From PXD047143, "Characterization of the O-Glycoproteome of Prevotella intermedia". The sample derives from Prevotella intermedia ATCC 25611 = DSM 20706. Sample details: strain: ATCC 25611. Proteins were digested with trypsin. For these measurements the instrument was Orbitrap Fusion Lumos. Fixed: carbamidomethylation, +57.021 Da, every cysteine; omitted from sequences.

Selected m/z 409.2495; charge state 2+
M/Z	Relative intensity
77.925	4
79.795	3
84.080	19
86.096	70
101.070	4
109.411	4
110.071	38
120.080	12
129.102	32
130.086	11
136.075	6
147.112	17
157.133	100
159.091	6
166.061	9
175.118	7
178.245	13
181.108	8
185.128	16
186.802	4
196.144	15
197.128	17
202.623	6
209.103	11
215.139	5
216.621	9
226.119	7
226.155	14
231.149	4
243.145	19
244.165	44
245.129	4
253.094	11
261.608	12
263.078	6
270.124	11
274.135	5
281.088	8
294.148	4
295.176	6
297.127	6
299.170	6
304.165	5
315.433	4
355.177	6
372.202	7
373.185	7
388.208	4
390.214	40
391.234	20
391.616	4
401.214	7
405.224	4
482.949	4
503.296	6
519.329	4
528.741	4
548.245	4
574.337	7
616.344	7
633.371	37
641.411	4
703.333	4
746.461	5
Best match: AINKFPK 99%
Chemical formula: C39H64N10O9 | Monoisotopic mass: 816.4858 Da | Bonds covered: 6 of 6 | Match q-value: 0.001 | Measured neutral mass: 816.484 Da | Cleavage: one end was not made by the enzyme | Order taken from the database: none
What each peak is:
ion	m/z
imm K-NH3	84.080
imm L/I	86.096
imm F	120.080
y1-H2O	129.102
y1-NH3	130.086
y1	147.112
a2	157.133
b2	185.128
y2-H2O	226.155
internal NK	243.145
y2	244.165
internal FP	245.129
b3	299.170
internal NKF	390.214
y3	391.234
internal INKF	503.296
y4	519.329
b5	574.337
y5-NH3	616.344
y5	633.371
y6	746.461